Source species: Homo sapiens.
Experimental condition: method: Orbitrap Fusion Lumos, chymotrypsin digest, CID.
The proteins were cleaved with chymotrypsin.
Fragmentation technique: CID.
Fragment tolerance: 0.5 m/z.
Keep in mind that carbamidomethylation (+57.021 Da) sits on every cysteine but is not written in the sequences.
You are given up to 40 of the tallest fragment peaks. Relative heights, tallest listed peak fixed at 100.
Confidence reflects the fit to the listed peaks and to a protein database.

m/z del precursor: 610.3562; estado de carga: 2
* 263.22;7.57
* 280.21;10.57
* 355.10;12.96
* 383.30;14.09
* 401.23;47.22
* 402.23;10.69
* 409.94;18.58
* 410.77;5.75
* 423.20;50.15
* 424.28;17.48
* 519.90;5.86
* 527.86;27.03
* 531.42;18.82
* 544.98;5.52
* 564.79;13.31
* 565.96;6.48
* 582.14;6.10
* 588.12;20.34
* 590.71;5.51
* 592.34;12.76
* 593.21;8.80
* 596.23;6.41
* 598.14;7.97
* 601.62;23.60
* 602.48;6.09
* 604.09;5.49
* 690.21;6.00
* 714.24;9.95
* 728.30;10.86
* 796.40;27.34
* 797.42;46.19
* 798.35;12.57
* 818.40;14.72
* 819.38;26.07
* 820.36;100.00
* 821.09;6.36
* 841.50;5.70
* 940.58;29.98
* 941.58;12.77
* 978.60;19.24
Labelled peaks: 263.22 [y2-17], 280.21 [y2], 423.20 [b4-18], 527.86 [b10^2], 544.98 [y10-18^2], 601.62 [parent-18^2], 728.30 [b7], 841.50 [b8], 940.58 [b9], 941.58 [b9+i], 978.60 [y9]
Putative peptide: IKKAGTELVNF
Probability correct: 99%
PTMs: none; Monoisotopic mass: 1218.6972 Da; Share of listed intensity explained: 29%; Residues the ladder does not order: I1-K2, K3-E7